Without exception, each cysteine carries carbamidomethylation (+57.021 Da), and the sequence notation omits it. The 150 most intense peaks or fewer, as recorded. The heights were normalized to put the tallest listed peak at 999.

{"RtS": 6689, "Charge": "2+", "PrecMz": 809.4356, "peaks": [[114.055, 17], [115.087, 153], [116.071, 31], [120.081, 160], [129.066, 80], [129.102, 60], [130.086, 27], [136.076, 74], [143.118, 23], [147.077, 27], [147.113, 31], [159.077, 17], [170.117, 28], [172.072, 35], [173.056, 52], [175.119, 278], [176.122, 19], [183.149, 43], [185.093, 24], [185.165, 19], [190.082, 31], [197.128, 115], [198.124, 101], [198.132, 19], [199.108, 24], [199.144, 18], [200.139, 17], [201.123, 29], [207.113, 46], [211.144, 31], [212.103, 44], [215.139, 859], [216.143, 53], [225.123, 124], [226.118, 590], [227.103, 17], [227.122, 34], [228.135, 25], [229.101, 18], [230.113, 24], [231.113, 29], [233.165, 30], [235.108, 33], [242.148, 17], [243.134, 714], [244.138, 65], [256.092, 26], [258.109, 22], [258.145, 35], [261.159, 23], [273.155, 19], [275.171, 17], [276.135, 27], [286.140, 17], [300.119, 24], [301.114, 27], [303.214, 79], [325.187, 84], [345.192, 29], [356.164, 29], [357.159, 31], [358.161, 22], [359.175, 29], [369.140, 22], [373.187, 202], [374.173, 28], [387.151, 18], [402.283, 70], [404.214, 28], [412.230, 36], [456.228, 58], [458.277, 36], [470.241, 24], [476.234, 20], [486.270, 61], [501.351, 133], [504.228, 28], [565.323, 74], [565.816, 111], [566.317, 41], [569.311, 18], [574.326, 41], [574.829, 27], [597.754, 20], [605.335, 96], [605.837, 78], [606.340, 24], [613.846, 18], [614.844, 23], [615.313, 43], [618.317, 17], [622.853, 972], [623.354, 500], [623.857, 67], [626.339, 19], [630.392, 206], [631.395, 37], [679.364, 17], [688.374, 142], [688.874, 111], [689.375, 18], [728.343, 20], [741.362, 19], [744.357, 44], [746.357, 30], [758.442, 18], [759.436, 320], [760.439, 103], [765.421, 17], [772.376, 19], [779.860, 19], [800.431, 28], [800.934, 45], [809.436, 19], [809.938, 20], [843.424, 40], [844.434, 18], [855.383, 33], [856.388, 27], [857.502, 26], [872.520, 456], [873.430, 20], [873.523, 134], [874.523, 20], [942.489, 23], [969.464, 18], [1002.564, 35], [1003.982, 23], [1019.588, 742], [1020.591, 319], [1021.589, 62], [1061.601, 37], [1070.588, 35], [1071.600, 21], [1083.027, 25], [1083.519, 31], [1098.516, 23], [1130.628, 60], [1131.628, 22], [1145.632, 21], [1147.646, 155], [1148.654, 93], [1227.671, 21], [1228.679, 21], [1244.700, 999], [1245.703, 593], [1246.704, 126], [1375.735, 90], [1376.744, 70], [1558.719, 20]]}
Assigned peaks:
- 120.081: immonium F
- 175.119: y1
- 176.122: y1 isotope
- 198.124: int. PQ-CO
- 199.144: int. VV
- 215.139: a2
- 216.143: a2 isotope
- 225.123: b2-H2O
- 226.118: int. PQ
- 227.122: int. PQ isotope
- 229.101: int. MP
- 233.165: int. FL-CO
- 243.134: b2
- 244.138: b2 isotope
- 261.159: int. FL
- 276.135: int. QF
- 303.214: y2
- 356.164: b3-H2O
- 357.159: int. MPQ
- 358.161: int. EEV
- 373.187: int. PQF
- 374.173: b3
- 402.283: y3
- 470.241: int. IMPQ
- 486.270: int. PQFL
- 501.351: y4
- 504.228: int. MPQF
- 565.323: y9-H2O++
- 565.816: y9-NH3++
- 566.317: y9-NH3++ isotope
- 574.326: y9++
- 574.829: y9++ isotope
- 613.846: y10-H2O++
- 615.313: int. PQFLE
- 622.853: y10++
- 623.354: y10++ isotope
- 623.857: y10++ 2nd isotope
- 630.392: y5
- 631.395: y5 isotope
- 679.364: y11-H2O++
- 688.374: y11++
- 688.874: y11++ isotope
- 689.375: y11++ 2nd isotope
- 728.343: b6-H2O
- 744.357: int. PQFLEE
- 746.357: b6
- 759.436: y6
- 760.439: y6 isotope
- 800.431: prec-H2O++
- 800.934: prec-H2O++ isotope
- 809.436: prec++
- 809.938: prec++ isotope
- 872.520: y7
- 873.523: y7 isotope
- 874.523: y7 2nd isotope
- 1002.564: y8-NH3
- 1019.588: y8
- 1020.591: y8 isotope
- 1021.589: y8 2nd isotope
- 1130.628: y9-NH3
- 1131.628: y9-NH3 isotope
- 1147.646: y9
- 1148.654: y9 isotope
- 1227.671: y10-NH3
- 1228.679: y10-NH3 isotope
- 1244.700: y10
- 1245.703: y10 isotope
- 1246.704: y10 2nd isotope
- 1375.735: y11
- 1376.744: y11 isotope
Likeliest peptide: EIMPQFLEEVVKR
ID confidence: 0.99
Close rivals: none close
Modified residues: none; Elemental formula: C73H120N18O21S; Protein's organism: Dicentrarchus labrax; Order not fixed by the main ion series: E1-I2

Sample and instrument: Sampled organism(s): Dicentrarchus labrax. Sample conditions: material: liver; time: 85 days of feeding. enzyme=trypsin. The measurements were made on Q Exactive.